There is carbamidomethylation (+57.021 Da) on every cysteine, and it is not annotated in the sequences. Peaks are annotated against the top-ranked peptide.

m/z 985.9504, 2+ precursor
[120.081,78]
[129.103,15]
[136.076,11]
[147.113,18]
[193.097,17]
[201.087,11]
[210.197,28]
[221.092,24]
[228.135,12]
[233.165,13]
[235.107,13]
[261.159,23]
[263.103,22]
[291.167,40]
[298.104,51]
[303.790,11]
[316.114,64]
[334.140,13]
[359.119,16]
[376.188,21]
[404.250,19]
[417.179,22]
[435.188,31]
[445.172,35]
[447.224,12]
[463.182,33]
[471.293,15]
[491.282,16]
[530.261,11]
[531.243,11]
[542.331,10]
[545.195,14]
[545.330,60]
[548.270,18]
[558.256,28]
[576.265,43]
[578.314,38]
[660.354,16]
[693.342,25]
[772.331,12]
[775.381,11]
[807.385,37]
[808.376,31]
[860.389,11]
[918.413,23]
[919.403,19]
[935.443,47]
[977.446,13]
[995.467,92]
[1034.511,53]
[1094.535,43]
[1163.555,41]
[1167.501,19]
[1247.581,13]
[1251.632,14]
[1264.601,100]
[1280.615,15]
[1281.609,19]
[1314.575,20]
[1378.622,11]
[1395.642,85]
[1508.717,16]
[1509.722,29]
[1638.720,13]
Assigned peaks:
147.11 → y1 +K
291.17 → y3 +GS
404.25 → y4 +L
491.28 → y5 +S
578.31 → y6 +S
693.34 → y7 +D
807.39 → y8 +N
935.44 → y9 +Q
1034.51 → y10 +V
1163.56 → y11 +E
1264.60 → y12 +T
1395.64 → y13 +M
1508.72 → y14 +L
201.09 → b2 +EA
316.11 → b3 +D
463.18 → b4 +F
576.27 → b5 +L
129.10 → y1-H2O
918.41 → y9-NH3
1247.58 → y12-NH3
1378.62 → y13-NH3
298.10 → b3-H2O
445.17 → b4-H2O
558.26 → b5-H2O
435.19 → a4
548.27 → a5
977.45 → precursor-NH3²⁺
228.14 → internal VQ
233.17 → internal FL-CO
235.11 → internal DF-CO
261.16 → internal FL
263.10 → internal DF
334.14 → internal ADF
376.19 → internal DFL
447.22 → internal ADFL
120.08 → immonium F
1509.72 → y14 iso1
Matches:
1. EADFLMTEVQNDSSLGSK (fairly high, 90%)
Modified residues: none
Formula: C82H131N21O33S
Error: -3.9 ppm
Explained intensity: 67%
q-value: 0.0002
Protein match: Pyruvate kinase (LOC116300021, A0A6P8I9C5)
Position in protein: 187-204
Order not fixed by the main ion series: E1-A2, G16-S17

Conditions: This sample is of Actinia fragacea origin. Sample conditions: extract: SDT buffer protein extract, trypsin digest. Digestion protease: trypsin. Instrument: Q Exactive HF (fragmentation by HCD).